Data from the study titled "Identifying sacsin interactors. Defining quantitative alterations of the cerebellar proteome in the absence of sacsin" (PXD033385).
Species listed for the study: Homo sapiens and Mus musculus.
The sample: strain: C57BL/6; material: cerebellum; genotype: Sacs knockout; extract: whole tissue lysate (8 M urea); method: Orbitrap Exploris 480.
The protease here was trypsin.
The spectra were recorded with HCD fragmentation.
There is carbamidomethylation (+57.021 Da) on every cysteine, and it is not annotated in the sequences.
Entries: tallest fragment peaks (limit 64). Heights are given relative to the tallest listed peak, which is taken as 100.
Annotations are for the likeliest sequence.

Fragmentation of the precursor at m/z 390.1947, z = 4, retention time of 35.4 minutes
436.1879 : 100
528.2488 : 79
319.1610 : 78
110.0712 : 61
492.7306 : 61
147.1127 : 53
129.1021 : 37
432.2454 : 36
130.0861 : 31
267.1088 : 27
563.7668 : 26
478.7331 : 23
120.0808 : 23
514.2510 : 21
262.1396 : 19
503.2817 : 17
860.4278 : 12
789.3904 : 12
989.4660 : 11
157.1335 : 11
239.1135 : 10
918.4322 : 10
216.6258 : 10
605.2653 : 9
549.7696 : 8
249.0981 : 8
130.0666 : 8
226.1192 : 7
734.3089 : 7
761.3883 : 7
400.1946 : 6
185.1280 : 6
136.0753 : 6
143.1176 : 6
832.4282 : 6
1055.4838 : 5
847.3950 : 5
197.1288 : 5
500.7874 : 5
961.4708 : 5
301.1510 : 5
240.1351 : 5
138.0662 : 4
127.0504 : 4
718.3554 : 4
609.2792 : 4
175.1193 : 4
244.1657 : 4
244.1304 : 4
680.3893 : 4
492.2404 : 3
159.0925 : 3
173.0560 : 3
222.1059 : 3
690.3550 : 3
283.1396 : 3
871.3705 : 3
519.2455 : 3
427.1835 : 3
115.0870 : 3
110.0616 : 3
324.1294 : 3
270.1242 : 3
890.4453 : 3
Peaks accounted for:
147.1127  y1 +K
262.1396  y2 +D
319.1610  y3 +G
432.2454  y4 +L
216.6258  y4(2+)
503.2817  y5 +A
267.1088  b2 +HE
324.1294  b3 +G
871.3705  b7
436.1879  b7(2+)
492.7306  b8(2+) +L
1055.4838  b9 +A
528.2488  b9(2+)
563.7668  b10(2+) +A
129.1021  y1-H2O
130.0861  y1-NH3
244.1304  y2-H2O
301.1510  y3-H2O
249.0981  b2-H2O
427.1835  b7-H2O(2+)
519.2455  b9-H2O(2+)
239.1135  a2
157.1335  int LA-CO
173.0560  int GD
185.1280  int LA
110.0712  imm(H)
120.0808  imm(F)
Best candidate: HEGFERDLAALGDK, almost certain
Formula: C67H104N20O23 | Monoisotopic mass: 1556.7583 Da | Precursor error: -5.5 ppm | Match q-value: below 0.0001 | Residues the ladder does not order: H1-E2, F4-D7